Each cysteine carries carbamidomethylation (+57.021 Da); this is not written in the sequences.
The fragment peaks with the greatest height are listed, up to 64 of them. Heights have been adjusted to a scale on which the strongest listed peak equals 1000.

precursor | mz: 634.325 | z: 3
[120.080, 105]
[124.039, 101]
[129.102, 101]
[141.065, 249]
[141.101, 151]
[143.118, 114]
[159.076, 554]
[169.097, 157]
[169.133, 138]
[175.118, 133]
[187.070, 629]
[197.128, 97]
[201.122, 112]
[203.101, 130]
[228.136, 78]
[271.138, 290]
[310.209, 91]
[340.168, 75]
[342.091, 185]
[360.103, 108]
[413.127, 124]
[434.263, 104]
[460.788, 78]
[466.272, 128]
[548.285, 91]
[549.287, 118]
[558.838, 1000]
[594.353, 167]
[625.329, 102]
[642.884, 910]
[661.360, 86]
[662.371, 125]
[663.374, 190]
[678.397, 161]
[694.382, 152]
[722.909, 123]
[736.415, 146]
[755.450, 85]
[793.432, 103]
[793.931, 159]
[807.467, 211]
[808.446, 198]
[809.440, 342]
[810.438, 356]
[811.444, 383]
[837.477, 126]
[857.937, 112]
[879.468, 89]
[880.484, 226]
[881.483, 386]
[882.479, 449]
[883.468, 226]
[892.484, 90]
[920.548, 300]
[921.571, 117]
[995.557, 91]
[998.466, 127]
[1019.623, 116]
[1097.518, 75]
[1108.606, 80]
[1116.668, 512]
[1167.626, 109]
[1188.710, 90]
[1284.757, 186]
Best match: GEEDDAPAPVLLLDKYR
Estimated probability: 99%
Formula: C84H133N21O29 | Calculated mass: 1899.9578 Da | Intensity explained: 52% | Backbone bonds with an ion: 12 of 16 | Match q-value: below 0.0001 | Species: Caenorhabditis elegans | Order not shown by the fragments: G1-E2, L13-D14, K15-Y16
Fragment matches:
558.838 → y9++
642.884 → y11++
187.070 → b2
159.076 → a2
1116.668 → y9
920.548 → y7
807.467 → y6
1284.757 → y11
342.091 → int EDD-H2O
594.353 → y10++
678.397 → y12++
793.931 → y14++ 13C
169.097 → int AP
694.382 → y5
141.101 → int AP-CO
169.133 → int PV-CO
175.118 → y1
466.272 → y3
413.127 → b4-H2O
1019.623 → y8
857.937 → y15++
360.103 → int EDD
793.432 → y14++
197.128 → int PV
310.209 → int PVL

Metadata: Species of origin: Caenorhabditis elegans. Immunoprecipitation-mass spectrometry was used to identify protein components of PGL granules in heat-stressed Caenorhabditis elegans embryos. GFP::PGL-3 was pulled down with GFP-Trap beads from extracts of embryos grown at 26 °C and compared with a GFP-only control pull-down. Sample conditions: material: embryos; treatment: heat stress (26 °C); extract: GFP-Trap immunoprecipitation. Cleaved with trypsin. Fragmentation was carried out by HCD, with Orbitrap Exploris 480 as the instrument.